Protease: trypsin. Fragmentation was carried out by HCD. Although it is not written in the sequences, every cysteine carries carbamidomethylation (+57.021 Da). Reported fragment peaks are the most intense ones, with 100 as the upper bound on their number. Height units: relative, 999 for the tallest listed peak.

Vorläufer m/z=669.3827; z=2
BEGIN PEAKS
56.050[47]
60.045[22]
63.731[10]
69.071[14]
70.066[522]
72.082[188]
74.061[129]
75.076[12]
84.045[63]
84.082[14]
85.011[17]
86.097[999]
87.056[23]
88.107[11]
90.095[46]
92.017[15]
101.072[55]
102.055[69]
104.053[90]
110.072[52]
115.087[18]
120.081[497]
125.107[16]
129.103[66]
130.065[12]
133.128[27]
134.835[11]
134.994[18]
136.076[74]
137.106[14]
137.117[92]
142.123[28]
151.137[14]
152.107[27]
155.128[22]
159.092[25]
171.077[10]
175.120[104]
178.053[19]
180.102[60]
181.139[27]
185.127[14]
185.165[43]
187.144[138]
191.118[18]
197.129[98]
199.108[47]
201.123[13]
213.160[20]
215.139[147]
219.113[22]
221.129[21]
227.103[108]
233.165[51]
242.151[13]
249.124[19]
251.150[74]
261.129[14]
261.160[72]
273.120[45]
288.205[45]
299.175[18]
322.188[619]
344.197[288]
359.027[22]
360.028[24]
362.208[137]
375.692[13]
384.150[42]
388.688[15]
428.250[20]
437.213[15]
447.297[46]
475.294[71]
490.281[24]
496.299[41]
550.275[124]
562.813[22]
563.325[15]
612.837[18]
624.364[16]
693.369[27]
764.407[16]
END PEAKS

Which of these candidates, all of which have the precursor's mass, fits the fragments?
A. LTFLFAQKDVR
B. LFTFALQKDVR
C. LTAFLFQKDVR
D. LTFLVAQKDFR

D fits best. The b and y ion matches total 5 for A, 4 for B, 3 for C and 9 for D.

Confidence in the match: 99%
Ions assigned:
* 175.120 = y1
* 322.188 = y2
* 437.213 = y3
* 693.369 = y5
* 764.407 = y6
* 612.837 = y10^2
* 215.139 = b2
* 362.208 = b3
* 475.294 = b4
* 197.129 = b2-H2O
* 344.197 = b3-H2O
* 187.144 = a2
* 447.297 = a4
* 185.165 = internal LV-CO
* 213.160 = internal LV
* 221.129 = internal TF-CO
* 233.165 = internal FL-CO
* 249.124 = internal TF
* 261.160 = internal FL
* 72.082 = immonium V
* 74.061 = immonium T
* 84.045 = immonium Q-NH3
* 84.082 = immonium K-NH3
* 86.097 = immonium L/I
* 101.072 = immonium Q
* 120.081 = immonium F